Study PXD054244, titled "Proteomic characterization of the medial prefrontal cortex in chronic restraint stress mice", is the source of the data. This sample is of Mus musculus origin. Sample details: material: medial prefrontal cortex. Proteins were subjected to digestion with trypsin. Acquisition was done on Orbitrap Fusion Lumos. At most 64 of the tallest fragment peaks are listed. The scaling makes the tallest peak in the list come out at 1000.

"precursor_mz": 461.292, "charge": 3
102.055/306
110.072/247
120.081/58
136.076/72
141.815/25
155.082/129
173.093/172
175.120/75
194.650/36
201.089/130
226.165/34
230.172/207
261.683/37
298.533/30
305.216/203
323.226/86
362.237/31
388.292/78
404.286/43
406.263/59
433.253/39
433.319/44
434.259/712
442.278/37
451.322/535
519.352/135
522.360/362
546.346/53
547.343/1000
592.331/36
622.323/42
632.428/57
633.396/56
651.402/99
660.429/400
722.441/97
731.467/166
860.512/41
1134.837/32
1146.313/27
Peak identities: y1 +K(+304.21) (451.322), y1^2+ (226.165), y2 +A (522.360), y2^2+ (261.683), y3 +E (651.402), y4 +A (722.441), b1 +(+304.21)-E (434.259), b2 +L (547.343), b3 +L (660.429), b4 +A (731.467), b5 +E (860.512), y3-H2O (633.396), a1 (406.263), a2 (519.352), a3 (632.428), AE-CO internal (173.093), AE internal (201.089), immonium E (102.055), intact tag (305.216)
Leading candidate: (+304.21)-ELLAEAK(+304.21)
Chance of being right: 50%
Other candidates: (+304.21)-ELIAEAK(+304.21) 50%
These differ only by I and L, which have the same mass.
Measured neutral mass: 1380.854 Da